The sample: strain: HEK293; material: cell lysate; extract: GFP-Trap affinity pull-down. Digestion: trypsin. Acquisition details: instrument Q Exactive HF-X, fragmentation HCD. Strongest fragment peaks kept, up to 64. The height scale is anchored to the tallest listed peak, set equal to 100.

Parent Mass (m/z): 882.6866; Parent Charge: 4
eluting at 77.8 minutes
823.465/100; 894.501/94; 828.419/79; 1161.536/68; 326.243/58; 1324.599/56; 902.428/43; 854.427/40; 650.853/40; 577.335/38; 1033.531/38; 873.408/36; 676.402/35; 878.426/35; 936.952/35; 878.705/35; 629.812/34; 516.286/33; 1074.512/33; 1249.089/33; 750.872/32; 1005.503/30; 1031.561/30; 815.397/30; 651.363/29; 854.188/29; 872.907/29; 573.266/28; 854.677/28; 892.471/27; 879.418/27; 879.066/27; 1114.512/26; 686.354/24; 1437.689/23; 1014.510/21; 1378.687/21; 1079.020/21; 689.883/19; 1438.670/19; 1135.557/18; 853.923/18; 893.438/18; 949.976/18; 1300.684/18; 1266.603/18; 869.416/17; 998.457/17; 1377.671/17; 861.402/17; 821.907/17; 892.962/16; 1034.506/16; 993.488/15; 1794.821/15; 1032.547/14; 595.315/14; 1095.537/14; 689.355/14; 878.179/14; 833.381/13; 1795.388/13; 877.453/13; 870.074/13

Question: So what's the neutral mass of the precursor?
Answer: The value is 3526.717 Da, the product of (m/z − 1.00728) and 4.

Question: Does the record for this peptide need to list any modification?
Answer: Nope.

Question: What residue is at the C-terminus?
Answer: R = arginine.

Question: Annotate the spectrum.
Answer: 577.335 -> y5; 676.402 -> y6 +V; 823.465 -> y7 +F; 894.501 -> y8 +A; 1031.561 -> y9 +H; 516.286 -> y9^2+; 1300.684 -> y12 +PTA; 650.853 -> y12^2+; 828.419 -> y15^2+ +PEE; 892.471 -> y16^2+ +K; 595.315 -> y16^3+; 949.976 -> y17^2+ +D; 1014.510 -> y18^2+ +E; 1079.020 -> y19^2+ +E; 1135.557 -> y20^2+ +L; 1033.531 -> y27^3+; 1095.537 -> y28^3+ +W; 861.402 -> b8; 998.457 -> b9 +H; 573.266 -> b10^2+ +F; 629.812 -> b11^2+ +L; 686.354 -> b12^2+ +L; 750.872 -> b13^2+ +E; 815.397 -> b14^2+ +E; 872.907 -> b15^2+ +D; 936.952 -> b16^2+ +K; 1114.512 -> b19^2+ +PEE; 1249.089 -> b22^2+ +PTA; 902.428 -> b24^3+ +HA; 1005.503 -> y18-H2O^2+; 878.179 -> precursor-H2O^4+; 878.426 -> precursor-NH3^4+; 873.408 -> b15^2+ isotope

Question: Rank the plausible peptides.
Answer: DGAWGAFRHFLLEEDKPEEPTAHAFVSTLTR 99%
Apparently also in the isolation window: LLVLYSGEDDELLQR (2+, m/z 881.96): 326.243 -> b3; 1161.536 -> y10; 1324.599 -> y11; 1437.689 -> y12